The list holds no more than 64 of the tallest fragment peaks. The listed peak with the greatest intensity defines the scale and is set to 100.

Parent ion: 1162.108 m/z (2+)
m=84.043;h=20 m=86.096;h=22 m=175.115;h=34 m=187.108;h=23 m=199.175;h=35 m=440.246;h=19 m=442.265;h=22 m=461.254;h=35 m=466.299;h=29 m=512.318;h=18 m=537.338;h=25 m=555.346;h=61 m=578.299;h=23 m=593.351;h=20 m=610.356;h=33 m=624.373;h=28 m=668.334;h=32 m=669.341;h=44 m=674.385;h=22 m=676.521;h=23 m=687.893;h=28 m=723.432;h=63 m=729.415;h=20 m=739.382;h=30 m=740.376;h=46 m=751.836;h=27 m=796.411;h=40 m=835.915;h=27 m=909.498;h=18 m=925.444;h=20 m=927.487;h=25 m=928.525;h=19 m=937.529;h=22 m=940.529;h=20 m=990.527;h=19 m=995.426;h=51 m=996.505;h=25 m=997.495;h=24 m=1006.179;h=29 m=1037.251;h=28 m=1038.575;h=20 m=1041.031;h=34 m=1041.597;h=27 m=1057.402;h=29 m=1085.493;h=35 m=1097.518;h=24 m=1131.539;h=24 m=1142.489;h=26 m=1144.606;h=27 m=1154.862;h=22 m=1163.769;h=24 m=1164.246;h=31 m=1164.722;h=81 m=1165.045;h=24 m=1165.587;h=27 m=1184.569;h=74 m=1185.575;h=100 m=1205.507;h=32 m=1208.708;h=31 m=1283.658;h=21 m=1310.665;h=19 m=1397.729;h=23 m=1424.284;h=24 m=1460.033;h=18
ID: ILASGLSVGELVSTAWASASTFR
Match probability: 90%
Modifications: none
Molecular formula: C104H167N27O33
Matched intensity: 32%
Backbone bonds with an ion: 9 of 22
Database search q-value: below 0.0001
Protein match: Catalase-peroxidase (katG, Q88GQ0)
Protein positions: 478-500
Ion assignments:
ion	m/z
imm E-H2O	84.043
imm L/I	86.096
b5	442.265
b6-H2O	537.338
b6	555.346
b7-H2O	624.373
y6	668.334
b8-H2O	723.432
y7	739.382
b10-H2O	909.498
y8	925.444
y9	996.505
y10	1097.518
y11	1184.569
y11 isotope	1185.575
b13-H2O	1208.708
y12	1283.658

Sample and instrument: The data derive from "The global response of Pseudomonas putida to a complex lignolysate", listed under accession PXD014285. The sample comes from Pseudomonas putida KT2440. Conditions of this sample: strain: KT2440; material: cell pellet; time: 10 hours. Proteins were cut into peptides with trypsin. Note that the instrument was 6550 iFunnel Q-TOF LC/MS.